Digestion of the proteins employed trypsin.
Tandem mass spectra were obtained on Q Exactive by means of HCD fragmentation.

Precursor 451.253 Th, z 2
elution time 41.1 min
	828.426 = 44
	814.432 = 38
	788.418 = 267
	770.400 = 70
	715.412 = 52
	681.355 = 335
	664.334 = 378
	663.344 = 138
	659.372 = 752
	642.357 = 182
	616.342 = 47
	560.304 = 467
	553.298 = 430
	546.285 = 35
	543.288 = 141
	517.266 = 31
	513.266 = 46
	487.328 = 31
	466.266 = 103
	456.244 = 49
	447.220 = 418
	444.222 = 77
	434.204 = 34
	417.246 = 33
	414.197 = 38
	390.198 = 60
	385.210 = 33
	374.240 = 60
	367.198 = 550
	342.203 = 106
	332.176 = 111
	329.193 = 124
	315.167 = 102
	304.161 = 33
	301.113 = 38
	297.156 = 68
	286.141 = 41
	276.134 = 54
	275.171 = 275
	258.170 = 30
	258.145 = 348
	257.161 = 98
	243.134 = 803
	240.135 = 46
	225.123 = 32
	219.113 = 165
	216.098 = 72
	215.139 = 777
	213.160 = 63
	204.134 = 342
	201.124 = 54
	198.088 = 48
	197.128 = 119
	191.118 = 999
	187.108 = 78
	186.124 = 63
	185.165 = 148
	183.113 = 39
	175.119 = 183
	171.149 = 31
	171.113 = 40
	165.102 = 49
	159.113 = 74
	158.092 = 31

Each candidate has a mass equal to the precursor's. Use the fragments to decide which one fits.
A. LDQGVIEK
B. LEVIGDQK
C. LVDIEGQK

Best fit: B
How many b and y ions does each candidate match? 3 for A, 8 for B and 3 for C.

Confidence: 99%
Labelled peaks:
y2 275.17
y3 390.20
y4 447.22
y5 560.30
y6 659.37
y7 788.42
b2 243.13
b3 342.20
y2-H2O 257.16
y2-NH3 258.15
y7-H2O 770.40
b2-H2O 225.12
a2 215.14
int. IG 171.11
int. VI-CO 185.17
int. VI 213.16
int. IGD 286.14
int. GDQ 301.11
int. VIGD 385.21
int. IGDQ 414.20